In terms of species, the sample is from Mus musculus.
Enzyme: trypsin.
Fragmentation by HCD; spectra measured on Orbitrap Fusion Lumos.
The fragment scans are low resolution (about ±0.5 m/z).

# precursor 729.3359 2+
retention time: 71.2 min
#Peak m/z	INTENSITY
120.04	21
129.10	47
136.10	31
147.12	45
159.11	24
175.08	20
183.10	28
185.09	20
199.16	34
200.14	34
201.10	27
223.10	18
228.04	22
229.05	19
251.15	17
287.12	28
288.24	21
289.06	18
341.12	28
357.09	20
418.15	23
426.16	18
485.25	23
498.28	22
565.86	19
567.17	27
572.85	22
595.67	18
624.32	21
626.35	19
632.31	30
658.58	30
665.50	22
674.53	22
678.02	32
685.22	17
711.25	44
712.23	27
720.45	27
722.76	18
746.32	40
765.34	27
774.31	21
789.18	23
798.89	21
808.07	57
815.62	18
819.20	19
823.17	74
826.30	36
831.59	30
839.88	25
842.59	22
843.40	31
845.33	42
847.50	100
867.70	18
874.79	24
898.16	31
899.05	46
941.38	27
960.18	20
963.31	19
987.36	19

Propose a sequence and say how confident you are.
YSSFQVNGGDDIR (confident, 99%)

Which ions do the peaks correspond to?
845.33 → y8
746.32 → y7
826.30 → b7
632.31 → y6
720.45 → precursor-18^2
485.25 → b4
120.04 → immonium F
175.08 → y1
223.10 → a2
251.15 → b2